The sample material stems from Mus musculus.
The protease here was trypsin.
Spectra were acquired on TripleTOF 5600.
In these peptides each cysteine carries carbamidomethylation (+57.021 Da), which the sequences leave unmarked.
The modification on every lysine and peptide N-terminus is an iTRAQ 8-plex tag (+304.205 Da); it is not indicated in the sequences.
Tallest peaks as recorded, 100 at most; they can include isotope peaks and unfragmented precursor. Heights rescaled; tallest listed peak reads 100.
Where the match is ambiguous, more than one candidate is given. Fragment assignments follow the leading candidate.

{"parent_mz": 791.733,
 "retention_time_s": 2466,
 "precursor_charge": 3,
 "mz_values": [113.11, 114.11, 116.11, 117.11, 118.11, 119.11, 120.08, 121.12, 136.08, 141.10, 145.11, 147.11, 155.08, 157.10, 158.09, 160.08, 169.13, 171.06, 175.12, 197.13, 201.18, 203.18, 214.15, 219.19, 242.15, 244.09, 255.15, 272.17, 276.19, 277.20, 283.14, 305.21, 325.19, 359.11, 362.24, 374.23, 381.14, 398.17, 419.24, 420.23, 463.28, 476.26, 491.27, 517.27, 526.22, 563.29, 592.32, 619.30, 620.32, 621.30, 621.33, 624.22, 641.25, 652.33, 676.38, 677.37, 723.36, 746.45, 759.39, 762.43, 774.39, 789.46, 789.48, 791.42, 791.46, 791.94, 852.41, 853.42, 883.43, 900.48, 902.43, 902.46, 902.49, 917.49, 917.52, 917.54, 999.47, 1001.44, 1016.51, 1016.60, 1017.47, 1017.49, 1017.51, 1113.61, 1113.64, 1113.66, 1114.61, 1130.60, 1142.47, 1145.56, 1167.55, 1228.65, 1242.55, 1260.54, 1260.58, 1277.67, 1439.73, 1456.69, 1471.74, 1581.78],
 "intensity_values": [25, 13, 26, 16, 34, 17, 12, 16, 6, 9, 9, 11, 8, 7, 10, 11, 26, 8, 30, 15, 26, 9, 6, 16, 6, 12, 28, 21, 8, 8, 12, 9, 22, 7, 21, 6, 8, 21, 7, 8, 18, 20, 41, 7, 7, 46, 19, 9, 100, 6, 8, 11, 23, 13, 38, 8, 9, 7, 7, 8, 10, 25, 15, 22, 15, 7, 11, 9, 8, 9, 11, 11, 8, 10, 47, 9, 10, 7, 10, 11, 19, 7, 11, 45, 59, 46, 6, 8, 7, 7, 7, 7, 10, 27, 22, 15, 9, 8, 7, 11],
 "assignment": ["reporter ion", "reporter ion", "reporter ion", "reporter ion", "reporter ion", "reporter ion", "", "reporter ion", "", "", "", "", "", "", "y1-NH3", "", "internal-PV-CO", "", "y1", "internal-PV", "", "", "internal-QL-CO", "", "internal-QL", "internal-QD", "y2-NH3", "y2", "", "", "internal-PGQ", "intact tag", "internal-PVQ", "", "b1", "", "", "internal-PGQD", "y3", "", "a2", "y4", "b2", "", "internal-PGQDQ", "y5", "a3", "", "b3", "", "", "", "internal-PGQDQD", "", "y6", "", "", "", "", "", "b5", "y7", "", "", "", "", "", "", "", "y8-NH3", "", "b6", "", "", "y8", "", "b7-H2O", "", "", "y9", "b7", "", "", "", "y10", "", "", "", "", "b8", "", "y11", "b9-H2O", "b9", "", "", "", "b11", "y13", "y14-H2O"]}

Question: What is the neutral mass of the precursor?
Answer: Multiplying (m/z − 1.00728) by 3 gives a neutral mass of 2372.177 Da.

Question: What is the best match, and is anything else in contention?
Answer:
- GEEPGQDQDPVQLLSGFPR - 99%